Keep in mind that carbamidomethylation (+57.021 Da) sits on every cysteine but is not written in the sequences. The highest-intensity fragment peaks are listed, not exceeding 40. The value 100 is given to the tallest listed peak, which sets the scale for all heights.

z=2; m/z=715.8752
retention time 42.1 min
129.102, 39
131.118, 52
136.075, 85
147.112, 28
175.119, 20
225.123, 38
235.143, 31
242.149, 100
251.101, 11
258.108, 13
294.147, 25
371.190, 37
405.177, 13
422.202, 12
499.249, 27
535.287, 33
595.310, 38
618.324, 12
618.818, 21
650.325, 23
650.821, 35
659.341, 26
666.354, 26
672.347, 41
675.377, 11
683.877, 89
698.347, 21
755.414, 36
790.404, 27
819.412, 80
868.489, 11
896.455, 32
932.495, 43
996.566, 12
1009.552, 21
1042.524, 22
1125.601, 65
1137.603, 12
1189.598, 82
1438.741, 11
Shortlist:
#1 LQEQIFHLQM[+15.9949]K (firm)
Matched intensity: 73% | Backbone bonds with an ion: 10 of 10 | Protein: E3 ubiquitin-protein ligase Jade-2 (JADE2, Q9NQC1) | Species: Homo sapiens
Fragment matches:
mz,ion
147.112,y1
294.147,y2
422.202,y3
535.287,y4
672.347,y5
819.412,y6
932.495,y7
1189.598,y9
595.310,y9^2
659.341,y10^2
242.149,b2
371.190,b3
499.249,b4
896.455,b7
1009.552,b8
1137.603,b9
129.102,y1-18
405.177,y3-17
755.414,y6-64
1125.601,y9-64
650.325,y10-18^2
650.821,y10-17^2
225.123,b2-17
683.877,prec-64^2
258.108,int(QE)

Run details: The sample analysed here came from Homo sapiens. Digestion of the proteins employed trypsin. Fragmentation used: HCD.